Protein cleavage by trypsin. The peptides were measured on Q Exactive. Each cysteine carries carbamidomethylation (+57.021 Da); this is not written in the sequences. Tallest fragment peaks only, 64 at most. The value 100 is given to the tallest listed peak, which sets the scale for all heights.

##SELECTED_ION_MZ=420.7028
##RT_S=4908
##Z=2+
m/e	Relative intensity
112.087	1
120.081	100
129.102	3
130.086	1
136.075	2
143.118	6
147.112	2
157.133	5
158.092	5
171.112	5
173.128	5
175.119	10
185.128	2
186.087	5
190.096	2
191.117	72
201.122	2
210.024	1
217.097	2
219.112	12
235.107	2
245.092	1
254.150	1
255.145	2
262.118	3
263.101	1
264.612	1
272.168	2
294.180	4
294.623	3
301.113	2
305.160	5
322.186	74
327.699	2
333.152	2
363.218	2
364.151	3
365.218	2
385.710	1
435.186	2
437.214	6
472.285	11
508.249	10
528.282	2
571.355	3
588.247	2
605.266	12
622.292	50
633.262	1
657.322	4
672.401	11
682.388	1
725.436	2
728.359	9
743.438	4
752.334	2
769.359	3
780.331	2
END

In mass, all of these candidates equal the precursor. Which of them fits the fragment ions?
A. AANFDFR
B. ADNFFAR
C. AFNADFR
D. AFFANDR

C, peptide AFNADFR. The b and y ions that match come to 4 for A, 3 for B, 8 for C and 5 for D.

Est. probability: 0.99
Marked peaks: 112.087 = imm(R-NH3) | 120.081 = imm(F) | 158.092 = y1-NH3 | 175.119 = y1 | 186.087 = int. NA | 191.117 = a2 | 219.112 = b2 | 235.107 = int. DF-CO | 262.118 = int. FN | 263.101 = int. DF | 301.113 = int. NAD | 305.160 = a3 | 322.186 = y2 | 333.152 = b3 | 437.214 = y3 | 508.249 = y4 | 605.266 = y5-NH3 | 622.292 = y5 | 752.334 = y6-NH3 | 769.359 = y6
Likely also present: IAEYAFK (2+, m/z 421.23): 147.112 = y1 | 185.128 = b2 | 294.180 = y2 | 365.218 = y3 | 528.282 = y4 | 657.322 = y5 | 728.359 = y6